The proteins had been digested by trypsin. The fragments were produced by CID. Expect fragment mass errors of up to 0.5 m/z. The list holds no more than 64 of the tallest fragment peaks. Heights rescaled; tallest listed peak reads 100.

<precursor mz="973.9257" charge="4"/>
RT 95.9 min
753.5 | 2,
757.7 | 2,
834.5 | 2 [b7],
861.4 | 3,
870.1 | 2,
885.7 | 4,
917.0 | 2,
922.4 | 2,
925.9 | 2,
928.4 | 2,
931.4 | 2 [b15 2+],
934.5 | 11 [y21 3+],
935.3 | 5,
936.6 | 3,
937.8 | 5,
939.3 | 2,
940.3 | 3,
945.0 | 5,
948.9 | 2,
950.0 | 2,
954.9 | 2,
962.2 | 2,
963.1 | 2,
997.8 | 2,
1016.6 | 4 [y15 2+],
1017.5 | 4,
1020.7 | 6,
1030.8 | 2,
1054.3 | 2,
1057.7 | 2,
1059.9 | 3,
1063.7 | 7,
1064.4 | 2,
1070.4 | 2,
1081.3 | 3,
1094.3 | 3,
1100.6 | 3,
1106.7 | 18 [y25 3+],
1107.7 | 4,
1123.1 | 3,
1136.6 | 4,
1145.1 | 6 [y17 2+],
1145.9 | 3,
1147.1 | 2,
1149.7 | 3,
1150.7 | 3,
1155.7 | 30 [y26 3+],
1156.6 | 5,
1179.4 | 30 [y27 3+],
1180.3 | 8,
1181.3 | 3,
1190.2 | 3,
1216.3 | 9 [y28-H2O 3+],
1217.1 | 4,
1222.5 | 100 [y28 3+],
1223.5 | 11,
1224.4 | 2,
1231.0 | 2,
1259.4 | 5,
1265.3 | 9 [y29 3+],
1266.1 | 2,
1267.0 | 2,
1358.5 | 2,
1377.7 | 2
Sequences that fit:
1) VEEAFEEEEFHEVQEYFEEEEFHEVEEFIR (0.99)
Mods: none
Precursor neutral mass: 3891.674 Da